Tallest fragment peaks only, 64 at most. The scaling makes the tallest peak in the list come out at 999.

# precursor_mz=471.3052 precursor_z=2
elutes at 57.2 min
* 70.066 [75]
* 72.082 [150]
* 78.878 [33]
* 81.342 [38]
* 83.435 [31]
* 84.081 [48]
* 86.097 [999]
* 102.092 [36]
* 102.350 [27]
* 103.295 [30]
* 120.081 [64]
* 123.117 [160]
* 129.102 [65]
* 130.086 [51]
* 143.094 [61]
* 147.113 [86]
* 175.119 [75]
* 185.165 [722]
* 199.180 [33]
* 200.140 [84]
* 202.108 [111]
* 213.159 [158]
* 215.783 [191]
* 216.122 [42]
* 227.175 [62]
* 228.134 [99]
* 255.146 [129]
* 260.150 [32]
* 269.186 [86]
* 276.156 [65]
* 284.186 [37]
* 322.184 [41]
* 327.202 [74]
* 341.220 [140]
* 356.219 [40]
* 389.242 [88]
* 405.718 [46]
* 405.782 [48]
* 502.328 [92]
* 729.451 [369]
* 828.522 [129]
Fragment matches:
m/z 72.082: immonium V
m/z 84.081: immonium K-NH3
m/z 86.097: immonium L/I
m/z 129.102: y1-H2O
m/z 130.086: y1-NH3
m/z 147.113: y1
m/z 185.165: a2
m/z 199.180: int(IL-CO)
m/z 200.140: int(NI-CO)
m/z 213.159: b2
m/z 227.175: int(IL)
m/z 228.134: int(NI)
m/z 276.156: y2
m/z 327.202: b3
m/z 341.220: int(NIL)
m/z 356.219: y6-H2O++
m/z 389.242: y3
m/z 502.328: y4
m/z 729.451: y6
m/z 828.522: y7
Top hit: IVNILLEK
Conf.: firm
PTMs: none; Elemental formula: C44H80N10O12; Mass error: +0.1 ppm; Intensity explained: 72%; Bond coverage: 7 of 7; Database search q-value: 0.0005; Species: Saccharomyces cerevisiae; Precursor neutral mass: 940.596 Da

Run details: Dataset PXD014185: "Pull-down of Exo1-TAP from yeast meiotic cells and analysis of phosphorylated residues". Species: Saccharomyces cerevisiae. Experimental condition: strain: VBD2070; material: meiotic cells; genotype: ndt80 deletion, Exo1-TAP, inducible CDC5; treatment: CDC5 induction; time: 8 h 15 min in meiosis (1 h 15 min after CDC5 induction); medium: sporulation medium; extract: Exo1-TAP pull-down, excised gel band. The enzyme used for digestion was trypsin. MS2 spectra: HCD, acquired on Q Exactive HF-X.